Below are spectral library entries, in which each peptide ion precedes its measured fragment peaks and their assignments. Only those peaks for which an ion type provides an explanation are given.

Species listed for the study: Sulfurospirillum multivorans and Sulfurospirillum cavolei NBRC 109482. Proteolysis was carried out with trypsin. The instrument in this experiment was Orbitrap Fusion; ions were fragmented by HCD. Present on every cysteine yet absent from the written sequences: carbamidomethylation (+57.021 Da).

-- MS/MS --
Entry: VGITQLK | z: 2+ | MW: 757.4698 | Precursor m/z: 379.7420
m/z,intensity,label
129.102,26,a2
130.086,6,y1-NH3
143.118,12,int(GI-CO)
147.113,13,y1
157.097,17,b2
171.113,13,int(GI)
187.144,1,int(IT-CO)
197.129,4,int(IT-H2O)
212.103,5,int(TQ-H2O)
214.155,3,int(QL-CO)
215.139,2,int(IT)
230.114,45,int(TQ)
242.150,4,int(QL)
242.186,4,a3
254.150,7,int(GIT-H2O)
260.197,30,y2
270.181,1,b3
272.161,10,int(GIT)
325.187,9,int(ITQ-H2O)
343.198,14,int(ITQ)
370.245,11,y3-H2O
371.229,16,b4
388.256,12,y3
400.219,14,int(GITQ)
456.281,1,int(ITQL)
471.293,2,y4-H2O
472.277,3,y4-NH3
489.304,58,y4
584.378,2,y5-H2O
602.388,20,y5
641.399,5,y6-H2O
642.379,2,y6-NH3
659.410,100,y6
How sure: 99%

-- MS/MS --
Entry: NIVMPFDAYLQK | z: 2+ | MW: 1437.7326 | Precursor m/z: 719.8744
m/z,intensity,label
120.081,5,imm F
129.102,8,y1-H2O
130.086,4,y1-NH3
136.076,5,imm Y
147.113,7,y1
185.165,16,int(IV-CO)
200.139,100,a2
213.160,11,int(IV)
228.134,78,b2
242.150,4,int(LQ)
258.145,4,y2-NH3
275.171,3,y2
299.208,4,a3
309.192,3,b3-H2O
310.176,3,b3-NH3
327.203,60,b3
360.155,10,int(PFD)
388.256,11,y3
431.193,7,int(PFDA)
458.243,3,b4
491.256,14,y8++
551.320,9,y4
594.257,11,int(PFDAY)
622.357,11,y5
707.341,9,int(PFDAYL)
737.384,7,y6
884.453,6,y7
981.505,73,y8
1112.546,29,y9
1211.614,25,y10
How sure: 99%

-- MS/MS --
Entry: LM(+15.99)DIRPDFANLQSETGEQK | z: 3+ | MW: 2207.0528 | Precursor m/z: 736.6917
m/z,intensity,label
120.081,6,imm F
129.102,11,y1-H2O
147.113,9,y1
159.077,5,int(TG)
197.129,7,b2-CH4SO
200.139,9,int(NL-CO)
228.134,6,int(NL)
242.150,7,int(LQ)
257.161,8,y2-H2O
258.145,15,y2-NH3
261.127,13,b2
275.171,16,y2
288.119,4,int(ETG)
376.154,9,b3
429.213,9,b7++
444.707,9,y8-H2O++
461.236,20,y4
502.748,12,b8++
538.266,16,b9++
562.284,31,y5
595.288,39,b10++
645.340,11,b5
651.830,15,b11++
673.316,5,y6-H2O
691.327,17,y6
760.349,5,y7-H2O
778.359,100,y7
857.420,11,b7
888.407,12,y8-H2O
889.391,32,y8-NH3
906.418,38,y8
916.962,7,y16++
965.965,8,y17-NH3++
974.475,16,y17++
1004.489,12,b8
1011.527,6,b9-CH4SO
1019.502,14,y9
1047.993,5,y18++
1075.526,27,b9
1125.570,11,b10-CH4SO
1133.540,7,y10
1189.568,35,b10
1302.653,8,b11
How sure: 99%

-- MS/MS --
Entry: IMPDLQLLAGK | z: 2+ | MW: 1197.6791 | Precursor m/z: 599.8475
m/z,intensity,label
129.102,10,y1-H2O
130.086,3,y1-NH3
147.113,6,y1
157.134,2,int(LA-CO)
185.092,8,int(PD-CO)
185.129,2,int(LA)
186.124,3,y2-H2O
187.108,2,y2-NH3
199.181,2,int(LL-CO)
201.123,3,int(DL-CO)
204.134,11,y2
213.087,24,int(PD)
217.137,89,a2
227.175,2,int(LL)
229.118,2,int(DL)
242.150,4,int(LQ)
245.132,15,b2
275.171,15,y3
326.171,12,int(PDL)
355.234,5,int(LQL)
357.177,2,int(DLQ)
388.255,12,y4
426.271,2,int(QLLA)
454.230,16,int(PDLQ)
468.779,4,y9-H2O++
470.261,3,int(DLQL)
477.785,96,y9++
501.340,14,y5
543.305,6,y10++
567.314,18,int(PDLQL)
612.372,3,y6-NH3
629.399,11,y6
680.398,14,int(PDLQLL)
742.483,29,y7
857.510,30,y8
936.554,2,y9-H2O
954.563,100,y9
1085.603,3,y10
How sure: 99%